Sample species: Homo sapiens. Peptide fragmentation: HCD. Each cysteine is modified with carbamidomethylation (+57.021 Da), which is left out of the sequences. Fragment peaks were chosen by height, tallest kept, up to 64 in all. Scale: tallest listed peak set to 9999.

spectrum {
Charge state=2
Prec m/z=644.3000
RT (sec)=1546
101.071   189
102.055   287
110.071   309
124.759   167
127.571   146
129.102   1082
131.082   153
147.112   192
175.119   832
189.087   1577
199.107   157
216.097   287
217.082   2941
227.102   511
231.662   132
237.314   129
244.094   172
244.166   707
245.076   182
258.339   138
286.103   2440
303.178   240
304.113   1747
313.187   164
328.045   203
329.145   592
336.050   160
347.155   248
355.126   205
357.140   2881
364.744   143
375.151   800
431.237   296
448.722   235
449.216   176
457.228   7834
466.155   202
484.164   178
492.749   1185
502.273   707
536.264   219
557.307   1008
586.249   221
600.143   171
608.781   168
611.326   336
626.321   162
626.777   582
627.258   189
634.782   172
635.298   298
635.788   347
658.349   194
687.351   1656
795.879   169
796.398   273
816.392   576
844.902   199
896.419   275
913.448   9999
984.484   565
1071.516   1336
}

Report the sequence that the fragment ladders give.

Precursor m/z 644.3000 at 2+ works out to 1286.585 Da neutral mass.

y series (read from the C-terminus; start 19.018, water plus a proton):
y1 175.119: +156.101 = R
y2 303.178: +128.059 = Q
y3 431.237: +128.059 = Q
y4 502.273: +71.036 = A
y6 687.351: +185.078 = a gap that could be A + N, or G + Q
y7 816.392: +129.041 = E
y8 913.448: +97.056 = P
y9 984.484: +71.036 = A
y10 1071.516: +87.032 = S
Whole peptide (MH+) minus the last y ion: 216.08 = a gap that could be D + T, or E + S

b ions, from the N-terminus, starting at a proton (1.007):
b2 217.082: +216.075 = a gap that could be D + T, or E + S
b3 304.113: +87.031 = S
b4 375.151: +71.038 = A

Together the steps give {216.075}SAPE{185.078}AQQR, with each open stretch written as its mass.

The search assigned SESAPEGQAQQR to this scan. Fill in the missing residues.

SE weighs 216.075, for the gap of 216.075.
GQ weighs 185.080, for the gap of 185.078.
Calculated mass 1286.585 Da; observed 1286.585 Da.

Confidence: 0.99
Peak identities:
m/z 101.071: imm Q
m/z 102.055: imm E
m/z 175.119: y1
m/z 189.087: a2
m/z 199.107: PE-CO internal
m/z 217.082: b2
m/z 227.102: PE internal
m/z 286.103: b3-H2O
m/z 303.178: y2
m/z 304.113: b3
m/z 347.155: a4
m/z 357.140: b4-H2O
m/z 375.151: b4
m/z 431.237: y3
m/z 457.228: y8(2+)
m/z 492.749: y9(2+)
m/z 502.273: y4
m/z 536.264: y10(2+)
m/z 635.298: parent-H2O(2+)
m/z 635.788: parent-NH3(2+)
m/z 687.351: y6
m/z 816.392: y7
m/z 896.419: y8-NH3
m/z 913.448: y8
m/z 984.484: y9
m/z 1071.516: y10